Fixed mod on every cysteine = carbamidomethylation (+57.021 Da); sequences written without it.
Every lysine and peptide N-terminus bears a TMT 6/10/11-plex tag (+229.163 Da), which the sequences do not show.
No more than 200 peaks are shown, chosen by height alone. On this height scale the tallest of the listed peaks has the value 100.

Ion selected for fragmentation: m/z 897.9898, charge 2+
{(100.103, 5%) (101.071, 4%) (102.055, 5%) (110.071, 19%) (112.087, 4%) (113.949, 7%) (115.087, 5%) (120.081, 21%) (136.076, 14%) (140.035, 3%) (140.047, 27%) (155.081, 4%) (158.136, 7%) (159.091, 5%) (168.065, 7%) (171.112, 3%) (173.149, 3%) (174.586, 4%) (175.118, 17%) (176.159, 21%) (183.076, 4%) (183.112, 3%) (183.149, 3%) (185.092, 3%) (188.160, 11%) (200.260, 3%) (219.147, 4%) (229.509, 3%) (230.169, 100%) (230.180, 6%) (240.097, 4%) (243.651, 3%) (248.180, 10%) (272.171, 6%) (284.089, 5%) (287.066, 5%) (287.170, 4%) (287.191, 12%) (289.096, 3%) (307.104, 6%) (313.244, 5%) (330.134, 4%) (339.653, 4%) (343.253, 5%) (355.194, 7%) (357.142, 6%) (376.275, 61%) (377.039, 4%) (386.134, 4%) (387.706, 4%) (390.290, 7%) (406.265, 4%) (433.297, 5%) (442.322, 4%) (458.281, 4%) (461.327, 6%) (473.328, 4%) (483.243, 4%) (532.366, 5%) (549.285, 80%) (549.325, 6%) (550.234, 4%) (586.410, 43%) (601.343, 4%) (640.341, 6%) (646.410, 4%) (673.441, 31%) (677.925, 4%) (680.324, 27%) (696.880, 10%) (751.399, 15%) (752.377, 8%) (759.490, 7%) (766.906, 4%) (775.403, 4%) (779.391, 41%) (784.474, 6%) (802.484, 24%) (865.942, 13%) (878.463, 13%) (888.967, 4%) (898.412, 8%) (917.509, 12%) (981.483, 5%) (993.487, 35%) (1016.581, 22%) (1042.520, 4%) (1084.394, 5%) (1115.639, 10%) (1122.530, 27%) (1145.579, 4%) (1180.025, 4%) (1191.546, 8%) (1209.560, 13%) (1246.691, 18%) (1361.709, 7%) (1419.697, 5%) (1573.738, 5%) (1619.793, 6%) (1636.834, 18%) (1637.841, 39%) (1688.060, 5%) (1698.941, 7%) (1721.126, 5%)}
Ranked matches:
1. GFDMVVDESPLK (99%)
Molecular formula: C75[13C]8H133N15[15N]2O24S
Mass error: +0.6 ppm
Share of listed intensity explained: 56%
Bond coverage: 10 of 11
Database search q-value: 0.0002
Organism: Nematostella vectensis
Observed mass: 1793.965 Da
Order not shown by the fragments: P10-L11
Ions assigned: 230.169 whole tag, 549.285 b3, 376.275 y1, 586.410 y3, 779.391 b5, 993.487 b7, 673.441 y4, 1122.530 b8, 680.324 b4, 802.484 y5, 1016.581 y7, 120.081 immonium F, 1246.691 y9, 751.399 a5, 878.463 b6, 1209.560 b9, 917.509 y6, 287.191 b1, 1115.639 y8, 1191.546 b9-H2O, 1361.709 y10, 784.474 y5-H2O, 549.325 y8-H2O²⁺, 1419.697 b11, 102.055 immonium E, 406.265 a2, 185.092 SP internal

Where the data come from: The sample is from Nematostella vectensis. The sample: material: decellularized mesoglea (extracellular matrix). The sample was digested using trypsin. Instrument for these spectra: Q Exactive.